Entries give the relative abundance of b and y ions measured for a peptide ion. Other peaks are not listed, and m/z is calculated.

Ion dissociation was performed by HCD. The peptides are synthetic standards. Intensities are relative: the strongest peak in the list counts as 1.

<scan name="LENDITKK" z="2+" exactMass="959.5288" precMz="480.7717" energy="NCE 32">
<peaks>
  <ion x="147.113" h="0.09" assignment="y1"/>
  <ion x="243.134" h="0.34" assignment="b2"/>
  <ion x="275.208" h="0.13" assignment="y2"/>
  <ion x="376.255" h="0.24" assignment="y3"/>
  <ion x="424.230" h="0.09" assignment="y7(2+)"/>
  <ion x="472.204" h="0.11" assignment="b4"/>
  <ion x="489.340" h="0.17" assignment="y4"/>
  <ion x="604.366" h="0.18" assignment="y5"/>
  <ion x="718.409" h="1.00" assignment="y6"/>
  <ion x="847.452" h="0.60" assignment="y7"/>
</peaks>
</scan>

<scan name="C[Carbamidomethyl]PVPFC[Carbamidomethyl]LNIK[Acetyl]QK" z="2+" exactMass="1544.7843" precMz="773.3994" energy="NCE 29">
<peaks>
  <ion x="147.113" h="0.03" assignment="y1"/>
  <ion x="258.091" h="0.14" assignment="b2"/>
  <ion x="275.171" h="0.03" assignment="y2"/>
  <ion x="357.159" h="1.00" assignment="b3"/>
  <ion x="445.277" h="0.08" assignment="y3"/>
  <ion x="558.361" h="0.03" assignment="y4"/>
  <ion x="595.324" h="0.25" assignment="y9(2+)"/>
  <ion x="644.858" h="0.10" assignment="y10(2+)"/>
  <ion x="672.404" h="0.06" assignment="y5"/>
  <ion x="693.384" h="0.02" assignment="y11(2+)"/>
  <ion x="785.488" h="0.03" assignment="y6"/>
  <ion x="874.395" h="0.01" assignment="b7"/>
  <ion x="945.519" h="0.08" assignment="y7"/>
  <ion x="988.438" h="0.02" assignment="b8"/>
  <ion x="1092.587" h="0.06" assignment="y8"/>
  <ion x="1101.522" h="0.03" assignment="b9"/>
  <ion x="1189.640" h="0.97" assignment="y9"/>
  <ion x="1271.628" h="0.02" assignment="b10"/>
  <ion x="1288.708" h="0.07" assignment="y10"/>
</peaks>
</scan>

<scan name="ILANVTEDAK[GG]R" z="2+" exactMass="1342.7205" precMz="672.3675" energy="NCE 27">
<peaks>
  <ion x="175.119" h="0.04" assignment="y1"/>
  <ion x="227.175" h="0.34" assignment="b2"/>
  <ion x="298.213" h="0.10" assignment="b3"/>
  <ion x="412.255" h="0.13" assignment="b4"/>
  <ion x="417.257" h="0.03" assignment="y2"/>
  <ion x="466.743" h="0.02" assignment="y7(2+)"/>
  <ion x="488.294" h="0.08" assignment="y3"/>
  <ion x="511.324" h="0.11" assignment="b5"/>
  <ion x="523.765" h="0.06" assignment="y8(2+)"/>
  <ion x="559.283" h="0.24" assignment="y9(2+)"/>
  <ion x="603.321" h="0.11" assignment="y4"/>
  <ion x="612.372" h="0.02" assignment="b6"/>
  <ion x="615.826" h="0.13" assignment="y10(2+)"/>
  <ion x="732.363" h="0.21" assignment="y5"/>
  <ion x="833.411" h="1.00" assignment="y6"/>
  <ion x="932.480" h="0.21" assignment="y7"/>
  <ion x="1046.522" h="0.31" assignment="y8"/>
  <ion x="1117.560" h="0.56" assignment="y9"/>
  <ion x="1230.644" h="0.04" assignment="y10"/>
</peaks>
</scan>

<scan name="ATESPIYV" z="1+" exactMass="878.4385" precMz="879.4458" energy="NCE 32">
<peaks>
  <ion x="173.092" h="0.27" assignment="b2"/>
  <ion x="281.150" h="1.00" assignment="y2"/>
  <ion x="302.135" h="0.11" assignment="b3"/>
  <ion x="389.167" h="0.39" assignment="b4"/>
  <ion x="394.234" h="0.07" assignment="y3"/>
  <ion x="486.219" h="0.48" assignment="b5"/>
  <ion x="491.286" h="0.95" assignment="y4"/>
  <ion x="578.318" h="0.12" assignment="y5"/>
  <ion x="599.304" h="0.33" assignment="b6"/>
  <ion x="762.367" h="0.11" assignment="b7"/>
</peaks>
</scan>

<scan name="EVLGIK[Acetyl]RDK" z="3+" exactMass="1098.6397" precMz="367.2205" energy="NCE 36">
<peaks>
  <ion x="147.113" h="0.12" assignment="y1"/>
  <ion x="229.118" h="0.03" assignment="b2"/>
  <ion x="262.140" h="0.05" assignment="y2"/>
  <ion x="294.677" h="0.15" assignment="y4(2+)"/>
  <ion x="351.219" h="0.20" assignment="y5(2+)"/>
  <ion x="379.730" h="0.56" assignment="y6(2+)"/>
  <ion x="418.241" h="0.20" assignment="y3"/>
  <ion x="436.272" h="0.10" assignment="y7(2+)"/>
  <ion x="588.346" h="1.00" assignment="y4"/>
  <ion x="701.430" h="0.13" assignment="y5"/>
  <ion x="758.452" h="0.64" assignment="y6"/>
  <ion x="871.536" h="0.01" assignment="y7"/>
</peaks>
</scan>

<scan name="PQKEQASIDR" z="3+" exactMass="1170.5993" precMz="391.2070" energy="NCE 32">
<peaks>
  <ion x="175.119" h="0.80" assignment="y1"/>
  <ion x="226.119" h="0.24" assignment="b2"/>
  <ion x="290.146" h="0.32" assignment="y2"/>
  <ion x="354.214" h="0.04" assignment="b3"/>
  <ion x="403.230" h="0.47" assignment="y3"/>
  <ion x="473.751" h="0.11" assignment="y8(2+)"/>
  <ion x="483.256" h="0.06" assignment="b4"/>
  <ion x="490.262" h="1.00" assignment="y4"/>
  <ion x="561.299" h="0.65" assignment="y5"/>
  <ion x="689.358" h="0.23" assignment="y6"/>
  <ion x="818.400" h="0.42" assignment="y7"/>
</peaks>
</scan>

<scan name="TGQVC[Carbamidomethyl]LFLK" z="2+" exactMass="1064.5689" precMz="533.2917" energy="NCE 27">
<peaks>
  <ion x="147.113" h="0.31" assignment="y1"/>
  <ion x="159.076" h="0.41" assignment="b2"/>
  <ion x="260.197" h="0.25" assignment="y2"/>
  <ion x="287.135" h="0.69" assignment="b3"/>
  <ion x="340.694" h="0.06" assignment="y5(2+)"/>
  <ion x="386.203" h="0.15" assignment="b4"/>
  <ion x="390.228" h="0.02" assignment="y6(2+)"/>
  <ion x="407.265" h="0.29" assignment="y3"/>
  <ion x="454.257" h="0.25" assignment="y7(2+)"/>
  <ion x="482.768" h="0.08" assignment="y8(2+)"/>
  <ion x="520.349" h="0.20" assignment="y4"/>
  <ion x="546.234" h="0.03" assignment="b5"/>
  <ion x="659.318" h="0.03" assignment="b6"/>
  <ion x="680.380" h="0.85" assignment="y5"/>
  <ion x="779.448" h="1.00" assignment="y6"/>
  <ion x="806.387" h="0.04" assignment="b7"/>
  <ion x="907.507" h="0.22" assignment="y7"/>
  <ion x="919.471" h="0.03" assignment="b8"/>
  <ion x="964.528" h="0.19" assignment="y8"/>
</peaks>
</scan>